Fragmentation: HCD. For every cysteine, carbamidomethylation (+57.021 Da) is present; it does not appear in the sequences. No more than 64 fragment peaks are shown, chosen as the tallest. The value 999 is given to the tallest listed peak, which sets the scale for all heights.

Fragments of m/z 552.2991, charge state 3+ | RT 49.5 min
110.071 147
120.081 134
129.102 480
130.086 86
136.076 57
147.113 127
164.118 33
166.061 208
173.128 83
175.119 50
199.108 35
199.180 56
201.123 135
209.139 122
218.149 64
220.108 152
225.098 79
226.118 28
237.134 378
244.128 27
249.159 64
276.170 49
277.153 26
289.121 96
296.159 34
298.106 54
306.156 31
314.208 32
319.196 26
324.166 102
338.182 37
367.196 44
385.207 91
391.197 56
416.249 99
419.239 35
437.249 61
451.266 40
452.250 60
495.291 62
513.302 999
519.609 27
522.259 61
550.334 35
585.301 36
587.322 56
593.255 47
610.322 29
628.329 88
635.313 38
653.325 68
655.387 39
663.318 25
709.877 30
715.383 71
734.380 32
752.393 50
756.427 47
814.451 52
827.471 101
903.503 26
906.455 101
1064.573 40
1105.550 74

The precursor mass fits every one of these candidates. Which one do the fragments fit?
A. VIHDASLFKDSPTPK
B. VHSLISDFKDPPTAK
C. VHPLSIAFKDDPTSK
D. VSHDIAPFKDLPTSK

Pick B, VHSLISDFKDPPTAK. Match counts for b and y ions: 1 for A, 15 for B, 3 for C and 2 for D.

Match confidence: very strong, 99%
Annotated peaks:
  110.07 Imm-H
  120.08 Imm-F
  129.10 y1-H2O
  130.09 y1-NH3
  147.11 y1
  199.11 internal-PT
  201.12 y2-NH3
  209.14 a2
  218.15 y2
  225.10 internal-HS
  237.13 b2
  244.13 internal-KD
  276.17 internal-FK
  296.16 internal-PPT
  306.16 b3-H2O
  314.21 internal-SLI
  319.20 y3
  324.17 b3
  338.18 internal-HSL
  367.20 internal-PPTA
  391.20 internal-DFK
  416.25 y4
  419.24 b4-H2O
  437.25 b4
  451.27 internal-HSLI
  452.25 y8++
  495.29 y5-H2O
  513.30 y5
  550.33 b5
  610.32 y6-H2O
  628.33 y6
  709.88 y13++
  734.38 b7-H2O
  752.39 b7
  756.43 y7
  1105.55 y10